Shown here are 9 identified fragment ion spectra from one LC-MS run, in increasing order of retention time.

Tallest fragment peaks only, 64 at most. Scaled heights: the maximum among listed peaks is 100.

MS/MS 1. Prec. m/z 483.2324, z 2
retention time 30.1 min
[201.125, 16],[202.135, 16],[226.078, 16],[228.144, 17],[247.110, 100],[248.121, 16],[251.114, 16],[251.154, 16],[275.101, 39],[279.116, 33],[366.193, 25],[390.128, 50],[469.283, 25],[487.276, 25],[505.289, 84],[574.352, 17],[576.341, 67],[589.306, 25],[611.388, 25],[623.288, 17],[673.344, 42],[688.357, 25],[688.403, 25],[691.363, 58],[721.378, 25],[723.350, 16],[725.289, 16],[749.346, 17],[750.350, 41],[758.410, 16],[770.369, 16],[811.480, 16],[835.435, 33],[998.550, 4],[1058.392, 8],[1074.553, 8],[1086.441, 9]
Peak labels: 505.29 -> y5+ | 576.34 -> y6+ +A | 691.36 -> y7+ +D | 275.10 -> b2+ +[-17.0265]-QY | 390.13 -> b3+ +D | 673.34 -> y7-H2O+ | 247.11 -> a2+
What it could be:
#1 [-17.0265]-QYDAGTVTK, probability 0.90

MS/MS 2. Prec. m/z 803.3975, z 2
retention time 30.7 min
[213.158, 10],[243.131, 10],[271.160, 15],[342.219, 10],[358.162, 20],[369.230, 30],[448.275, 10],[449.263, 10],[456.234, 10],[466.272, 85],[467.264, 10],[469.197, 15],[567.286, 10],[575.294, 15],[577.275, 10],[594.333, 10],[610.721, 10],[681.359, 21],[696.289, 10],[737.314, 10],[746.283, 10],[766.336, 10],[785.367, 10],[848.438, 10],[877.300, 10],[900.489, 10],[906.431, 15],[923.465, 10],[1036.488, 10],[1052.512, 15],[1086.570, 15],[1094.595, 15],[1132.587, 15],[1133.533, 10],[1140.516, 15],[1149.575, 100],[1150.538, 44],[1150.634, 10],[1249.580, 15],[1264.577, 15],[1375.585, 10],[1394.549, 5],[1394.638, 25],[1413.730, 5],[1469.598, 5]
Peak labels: 369.23 -> y3+ +PPR | 466.27 -> y4+ +P | 594.33 -> y5+ +Q | 681.36 -> y6+ +S | 923.47 -> y8+ +NQ | 1052.51 -> y9+ +E | 1149.58 -> y10+ +P | 575.29 -> y10++ | 1264.58 -> y11+ +D | 213.16 -> b2+ +VL | 1140.52 -> b10+ | 906.43 -> y8-NH3+ | 243.13 -> internal LE | 358.16 -> internal LED
What it could be:
#1 VLEDPENQSQPPPR, probability 0.99

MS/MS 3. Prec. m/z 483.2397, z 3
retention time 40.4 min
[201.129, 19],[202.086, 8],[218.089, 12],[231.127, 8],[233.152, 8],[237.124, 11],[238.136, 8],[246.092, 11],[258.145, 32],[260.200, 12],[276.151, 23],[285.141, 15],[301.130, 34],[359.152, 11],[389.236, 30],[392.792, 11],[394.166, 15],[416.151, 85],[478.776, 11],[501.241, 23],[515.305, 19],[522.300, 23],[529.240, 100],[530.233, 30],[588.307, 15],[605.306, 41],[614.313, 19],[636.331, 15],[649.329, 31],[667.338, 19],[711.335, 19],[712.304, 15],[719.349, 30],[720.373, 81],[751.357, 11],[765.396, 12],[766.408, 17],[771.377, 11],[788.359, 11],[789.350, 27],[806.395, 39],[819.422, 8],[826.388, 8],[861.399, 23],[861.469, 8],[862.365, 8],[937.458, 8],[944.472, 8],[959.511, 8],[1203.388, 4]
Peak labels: 276.15 -> y2+ +EK | 389.24 -> y3+ +I | 605.31 -> y5+ +SE | 719.35 -> y6+ +N | 301.13 -> b2+ +YH | 416.15 -> b3+ +D | 529.24 -> b4+ +I | 530.23 -> b9++ | 258.15 -> y2-H2O+ | 501.24 -> y4-NH3+ | 788.36 -> y7-H2O+ | 789.35 -> y7-NH3+ | 711.34 -> b6-H2O+
What it could be:
#1 YHDILSNSEIEK, probability 0.99

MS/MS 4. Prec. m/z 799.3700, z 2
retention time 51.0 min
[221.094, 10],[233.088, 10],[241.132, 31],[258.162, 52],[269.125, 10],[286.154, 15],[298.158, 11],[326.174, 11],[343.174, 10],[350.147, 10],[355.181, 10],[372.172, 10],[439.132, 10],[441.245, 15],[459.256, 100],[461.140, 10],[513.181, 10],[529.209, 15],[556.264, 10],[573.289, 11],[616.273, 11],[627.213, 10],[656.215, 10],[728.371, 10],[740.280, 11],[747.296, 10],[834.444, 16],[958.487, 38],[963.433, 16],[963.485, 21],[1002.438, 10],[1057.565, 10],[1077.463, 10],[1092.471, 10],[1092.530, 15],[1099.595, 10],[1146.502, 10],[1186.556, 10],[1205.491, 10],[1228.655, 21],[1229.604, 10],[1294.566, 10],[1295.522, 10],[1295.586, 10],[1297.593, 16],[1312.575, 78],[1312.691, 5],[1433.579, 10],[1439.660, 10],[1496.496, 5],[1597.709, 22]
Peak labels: 459.26 -> y5+ | 573.29 -> y6+ +N | 1312.58 -> y12+ | 286.15 -> b2+ +WV | 343.17 -> b3+ +G | 441.25 -> y5-H2O+ | 556.26 -> y6-NH3+ | 1294.57 -> y12-H2O+ | 258.16 -> a2+ | 269.13 -> internal NPG
What it could be:
#1 WVGYEENFNPGTGK, probability 0.90

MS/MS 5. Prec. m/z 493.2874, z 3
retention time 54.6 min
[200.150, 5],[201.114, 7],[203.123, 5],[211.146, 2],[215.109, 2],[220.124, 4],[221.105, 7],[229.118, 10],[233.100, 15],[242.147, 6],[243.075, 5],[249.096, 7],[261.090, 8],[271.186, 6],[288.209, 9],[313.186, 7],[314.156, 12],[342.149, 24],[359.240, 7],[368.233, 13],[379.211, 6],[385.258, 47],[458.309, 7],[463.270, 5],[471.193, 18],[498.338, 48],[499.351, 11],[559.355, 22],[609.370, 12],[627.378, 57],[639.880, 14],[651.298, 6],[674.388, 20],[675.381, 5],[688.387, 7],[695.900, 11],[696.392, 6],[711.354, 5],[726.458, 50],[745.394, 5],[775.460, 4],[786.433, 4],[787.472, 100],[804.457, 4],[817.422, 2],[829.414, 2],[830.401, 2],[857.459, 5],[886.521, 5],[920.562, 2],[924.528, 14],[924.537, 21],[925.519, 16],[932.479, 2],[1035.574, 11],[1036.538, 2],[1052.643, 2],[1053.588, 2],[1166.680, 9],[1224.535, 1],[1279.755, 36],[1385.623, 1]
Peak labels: 359.24 -> y3+ +AIR | 458.31 -> y4+ +V | 559.36 -> y5+ +T | 674.39 -> y6+ +D | 787.47 -> y7+ +L | 924.53 -> y8+ +H | 639.88 -> y11++ +LLQ | 313.19 -> b3+ +AQL | 1035.57 -> y9-NH3+ | 379.21 -> internal LQH
What it could be:
#1 AQLLQHLDTVAIR, probability 0.99

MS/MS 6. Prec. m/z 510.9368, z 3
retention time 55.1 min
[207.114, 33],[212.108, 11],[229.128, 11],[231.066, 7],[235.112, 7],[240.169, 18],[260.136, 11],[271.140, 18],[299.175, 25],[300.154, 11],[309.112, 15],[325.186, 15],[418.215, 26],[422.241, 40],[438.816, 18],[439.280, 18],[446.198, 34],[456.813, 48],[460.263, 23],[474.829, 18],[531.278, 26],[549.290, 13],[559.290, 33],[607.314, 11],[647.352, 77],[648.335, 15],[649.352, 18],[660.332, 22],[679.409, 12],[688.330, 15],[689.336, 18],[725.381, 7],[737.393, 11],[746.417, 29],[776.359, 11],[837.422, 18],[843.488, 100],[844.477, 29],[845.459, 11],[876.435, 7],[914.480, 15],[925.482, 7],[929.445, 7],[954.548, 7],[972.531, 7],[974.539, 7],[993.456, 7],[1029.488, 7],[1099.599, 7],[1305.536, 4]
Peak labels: 647.35 -> y6+ | 746.42 -> y7+ +V | 843.49 -> y8+ +P | 422.24 -> y8++ | 972.53 -> y9+ +E | 235.11 -> b2+ +AY | 446.20 -> b5+ +GPG | 559.29 -> b6+ +I | 688.33 -> b7+ +E | 207.11 -> a2+ | 660.33 -> a7+ | 271.14 -> internal VGN | 300.15 -> internal GIE | 325.19 -> internal GPGI
What it could be:
#1 AYGPGIEPVGNVVMK, probability 0.90

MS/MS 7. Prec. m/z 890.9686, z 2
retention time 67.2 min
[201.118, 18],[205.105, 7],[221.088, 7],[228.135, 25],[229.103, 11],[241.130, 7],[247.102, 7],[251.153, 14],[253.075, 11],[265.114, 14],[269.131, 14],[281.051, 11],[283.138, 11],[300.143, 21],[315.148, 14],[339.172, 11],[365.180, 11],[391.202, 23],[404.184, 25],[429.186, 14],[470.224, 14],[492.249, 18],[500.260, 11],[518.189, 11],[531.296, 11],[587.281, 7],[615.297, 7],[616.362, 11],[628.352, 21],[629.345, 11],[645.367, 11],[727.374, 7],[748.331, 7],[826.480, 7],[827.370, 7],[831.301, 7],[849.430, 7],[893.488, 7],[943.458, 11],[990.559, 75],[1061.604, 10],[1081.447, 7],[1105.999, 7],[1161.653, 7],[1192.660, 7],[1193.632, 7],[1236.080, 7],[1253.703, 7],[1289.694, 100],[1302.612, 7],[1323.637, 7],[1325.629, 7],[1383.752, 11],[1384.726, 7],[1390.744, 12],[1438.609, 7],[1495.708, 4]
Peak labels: 990.56 -> y9+ | 1061.60 -> y10+ +A | 531.30 -> y10++ | 1192.66 -> y11+ +M | 1289.69 -> y12+ +P | 1390.74 -> y13+ +T | 228.14 -> b2+ +VQ | 391.20 -> b3+ +Y | 492.25 -> b4+ +T
What it could be:
#1 VQYTPMAPGNYLVSIK, probability 0.90

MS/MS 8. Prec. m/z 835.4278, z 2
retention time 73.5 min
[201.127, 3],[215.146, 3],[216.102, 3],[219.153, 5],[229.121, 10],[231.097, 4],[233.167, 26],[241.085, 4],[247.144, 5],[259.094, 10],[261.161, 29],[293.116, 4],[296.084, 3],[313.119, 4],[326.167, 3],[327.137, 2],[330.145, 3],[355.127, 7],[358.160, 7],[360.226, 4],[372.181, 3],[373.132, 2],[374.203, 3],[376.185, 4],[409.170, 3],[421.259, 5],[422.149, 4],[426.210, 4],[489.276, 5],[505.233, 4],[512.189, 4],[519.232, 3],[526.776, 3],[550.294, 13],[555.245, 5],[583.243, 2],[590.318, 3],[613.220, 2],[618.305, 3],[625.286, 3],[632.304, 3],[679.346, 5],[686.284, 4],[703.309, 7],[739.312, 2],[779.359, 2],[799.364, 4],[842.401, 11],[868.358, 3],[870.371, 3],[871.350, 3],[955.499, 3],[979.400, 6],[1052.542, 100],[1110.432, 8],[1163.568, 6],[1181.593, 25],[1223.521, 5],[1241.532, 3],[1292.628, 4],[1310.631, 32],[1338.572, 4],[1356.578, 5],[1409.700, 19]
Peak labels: 421.26 -> y3+ +FVR | 550.29 -> y4+ +E | 679.35 -> y5+ +E | 842.40 -> y6+ +Y | 955.50 -> y7+ +I | 1052.54 -> y8+ +P | 526.78 -> y8++ | 1181.59 -> y9+ +E | 1310.63 -> y10+ +E | 1409.70 -> y11+ +V | 261.16 -> b2+ +IF | 360.23 -> b3+ +V | 489.28 -> b4+ +E | 618.31 -> b5+ +E | 1163.57 -> y9-H2O+ | 1292.63 -> y10-H2O+ | 233.17 -> a2+ | 590.32 -> a5+ | 229.12 -> internal VE | 231.10 -> internal EE-CO | 247.14 -> internal FV | 259.09 -> internal EE | 293.12 -> internal YE | 358.16 -> internal VEE | 376.19 -> internal FVE | 505.23 -> internal FVEE | 779.36 -> internal PIYEEF
What it could be:
#1 IFVEEPIYEEFVR, probability 0.99

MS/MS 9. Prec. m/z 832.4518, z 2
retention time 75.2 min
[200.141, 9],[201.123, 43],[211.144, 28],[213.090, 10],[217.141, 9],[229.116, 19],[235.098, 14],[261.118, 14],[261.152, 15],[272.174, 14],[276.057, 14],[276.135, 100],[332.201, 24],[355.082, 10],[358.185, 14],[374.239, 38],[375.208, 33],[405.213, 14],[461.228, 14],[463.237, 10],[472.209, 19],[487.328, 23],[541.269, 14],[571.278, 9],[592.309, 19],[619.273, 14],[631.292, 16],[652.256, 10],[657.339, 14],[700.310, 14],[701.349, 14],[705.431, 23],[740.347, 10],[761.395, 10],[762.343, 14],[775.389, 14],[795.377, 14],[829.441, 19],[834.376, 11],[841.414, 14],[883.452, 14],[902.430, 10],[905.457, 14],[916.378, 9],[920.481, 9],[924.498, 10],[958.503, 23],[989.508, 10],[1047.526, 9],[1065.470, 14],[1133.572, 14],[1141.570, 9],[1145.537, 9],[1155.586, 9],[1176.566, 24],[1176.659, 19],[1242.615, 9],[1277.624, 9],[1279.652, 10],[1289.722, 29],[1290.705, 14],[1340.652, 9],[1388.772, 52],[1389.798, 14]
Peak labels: 261.15 -> y2+ +NK | 374.24 -> y3+ +L | 487.33 -> y4+ +I | 705.43 -> y6+ +FA | 1289.72 -> y11+ | 1388.77 -> y12+ +V | 276.14 -> b2+ +FQ | 375.21 -> b3+ +V | 332.20 -> internal IFA | 472.21 -> internal LNDE
What it could be:
#1 FQVLNDEIFAILNK, probability 0.90

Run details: Sample from Oncorhynchus mykiss. Rainbow trout were bath-exposed to Yersinia ruckeri biotype 1 (CSF007-82) or biotype 2 (A7959-11), or mock-exposed to sterile broth, and the posterior intestinal mucosa was sampled to profile proteome changes. Pools of three fish form three biological replicates per group; these runs are the information-dependent acquisition runs at 3 days post exposure. The sample: material: posterior intestinal mucosa; treatment: mock exposure (sterile tryptic soya broth); time: 3 days post exposure; extract: FASP tryptic digest. The enzyme used for digestion was trypsin. Source instrument: TripleTOF 5600.